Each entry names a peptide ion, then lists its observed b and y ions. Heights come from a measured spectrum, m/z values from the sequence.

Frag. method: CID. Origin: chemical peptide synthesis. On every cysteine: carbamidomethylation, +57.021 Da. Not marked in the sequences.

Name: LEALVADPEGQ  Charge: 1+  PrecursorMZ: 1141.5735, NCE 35
[427.255, 44] b4
[430.193, 999] y4
[526.324, 220] b5
[545.220, 461] y5
[597.361, 99] b6
[616.257, 384] y6
[712.388, 571] b7
[715.326, 198] y7
[809.440, 55] b8
[828.410, 88] y8
[899.447, 132] y9
[938.483, 143] b9
[995.504, 198] b10
[1028.490, 44] y10

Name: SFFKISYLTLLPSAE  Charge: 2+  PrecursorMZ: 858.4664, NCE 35
[403.182, 689] y4
[510.271, 20] b4
[516.266, 290] y5
[623.355, 40] b5
[629.350, 60] y6
[657.379, 30] b11^2+
[705.905, 20] b12^2+
[710.387, 90] b6
[730.398, 230] y7
[741.416, 40] y13^2+
[749.421, 40] b13^2+
[784.940, 60] b14^2+
[843.482, 90] y8
[873.451, 70] b7
[986.535, 310] b8
[1006.546, 70] y9
[1087.582, 130] b9
[1093.578, 40] y10
[1200.666, 330] b10
[1206.662, 30] y11
[1313.750, 999] b11

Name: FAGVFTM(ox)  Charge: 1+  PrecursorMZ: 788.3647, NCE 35
[267.101, 260] y2
[276.134, 40] b3
[375.203, 220] b4
[414.169, 999] y3
[513.238, 90] y4
[522.271, 629] b5
[570.259, 300] y5
[623.319, 569] b6
[641.296, 100] y6

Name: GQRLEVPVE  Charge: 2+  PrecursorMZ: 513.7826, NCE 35
[148.060, 20] y1
[247.129, 20] y2
[342.188, 20] b3
[344.182, 799] y3
[390.722, 100] b7^2+
[440.256, 400] b8^2+
[443.250, 90] y4
[485.272, 10] y8^2+
[584.315, 80] b5
[683.383, 999] b6
[685.377, 10] y6
[879.505, 140] b8

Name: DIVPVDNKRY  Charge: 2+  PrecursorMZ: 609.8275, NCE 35
[229.118, 190] b2
[328.187, 70] b3
[338.182, 20] y2
[348.177, 10] y5^2+
[397.711, 20] y6^2+
[446.238, 999] y7^2+
[466.277, 10] y3
[495.772, 290] y8^2+
[519.291, 30] b9^2+
[552.314, 120] y9^2+
[580.320, 90] y4
[695.347, 80] y5
[794.416, 40] y6
[891.468, 659] y7
[990.537, 20] y8

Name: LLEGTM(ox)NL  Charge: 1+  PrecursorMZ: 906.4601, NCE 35
[356.218, 30] b3
[393.180, 260] y3
[413.239, 10] b4
[494.228, 120] y4
[514.287, 160] b5
[551.249, 340] y5
[661.323, 350] b6
[680.292, 999] y6
[775.365, 539] b7
[793.376, 190] y7

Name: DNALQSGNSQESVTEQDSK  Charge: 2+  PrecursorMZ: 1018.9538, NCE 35
[301.114, 40] b3
[349.172, 50] y3
[414.198, 100] b4
[477.230, 150] y4
[542.257, 80] b5
[606.273, 160] y5
[629.289, 70] b6
[686.310, 10] b7
[707.321, 999] y6
[748.329, 10] y14^2+
[800.353, 60] b8
[806.389, 120] y7
[812.358, 230] y15^2+
[868.900, 310] y16^2+
[887.385, 90] b9
[893.421, 450] y8
[904.419, 170] y17^2+
[961.440, 70] y18^2+
[1144.487, 140] b11
[1150.522, 100] y10
[1231.519, 40] b12
[1237.554, 210] y11
[1330.587, 240] b13
[1351.597, 80] y12
[1408.619, 220] y13
[1431.635, 70] b14
[1495.651, 450] y14
[1560.677, 100] b15
[1623.709, 90] y15
[1688.736, 40] b16
[1803.763, 60] b17

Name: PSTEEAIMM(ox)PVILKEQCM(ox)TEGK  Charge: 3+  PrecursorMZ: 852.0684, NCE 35
[371.149, 16] y6^2+
[415.182, 48] b4
[434.225, 16] y4
[435.178, 32] y7^2+
[499.700, 32] y8^2+
[544.225, 97] b5
[563.747, 64] y9^2+
[581.260, 32] y5
[615.262, 177] b6
[620.289, 48] y10^2+
[676.831, 81] y11^2+
[726.365, 64] y12^2+
[728.346, 193] b7
[741.291, 81] y6
[774.892, 242] y13^2+
[778.907, 113] b14^2+
[843.428, 999] b15^2+
[859.387, 48] b8
[869.349, 48] y7
[907.457, 32] b16^2+
[913.930, 741] y15^2+
[970.472, 516] y16^2+
[998.392, 161] y8
[1006.422, 741] b9
[1060.990, 32] b18^2+
[1070.511, 419] y18^2+
[1103.475, 64] b10
[1111.514, 48] b19^2+
[1126.487, 113] y9
[1135.033, 290] y19^2+
[1176.036, 48] b20^2+
[1185.557, 370] y20^2+
[1202.543, 64] b11
[1204.546, 64] b21^2+
[1229.073, 193] y21^2+
[1239.571, 81] y10
[1315.627, 32] b12
[1352.655, 32] y11
[1428.711, 32] b13
[1548.776, 32] y13
[1556.806, 48] b14

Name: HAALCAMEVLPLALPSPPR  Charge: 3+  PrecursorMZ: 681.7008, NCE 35
[272.172, 50] y2
[277.131, 40] b5^2+
[312.650, 20] b6^2+
[369.224, 80] y3
[378.170, 10] b7^2+
[393.224, 10] b4
[442.691, 50] b8^2+
[456.257, 40] y4
[474.287, 330] y9^2+
[492.225, 410] b9^2+
[530.829, 80] y10^2+
[548.768, 460] b10^2+
[553.255, 879] b5
[580.364, 30] y11^2+
[597.294, 80] b11^2+
[624.292, 50] b6
[644.885, 80] y12^2+
[653.836, 470] b12^2+
[666.393, 280] y6
[689.354, 350] b13^2+
[737.430, 130] y7
[745.897, 999] b14^2+
[755.333, 10] b7
[794.423, 50] b15^2+
[837.939, 120] b16^2+
[850.515, 50] y8
[882.481, 10] y16^2+
[884.375, 90] b8
[886.465, 20] b17^2+
[918.000, 30] y17^2+
[934.992, 30] b18^2+
[947.567, 639] y9
[953.518, 10] y18^2+
[983.444, 200] b9
[1060.651, 30] y10
[1096.528, 260] b10
[1159.720, 10] y11

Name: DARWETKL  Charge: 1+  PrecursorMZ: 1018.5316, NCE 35
[343.172, 20] b3
[529.252, 10] b4
[658.294, 100] b5
[676.366, 40] y5
[759.342, 20] b6
[832.468, 40] y6
[887.437, 470] b7
[903.505, 999] y7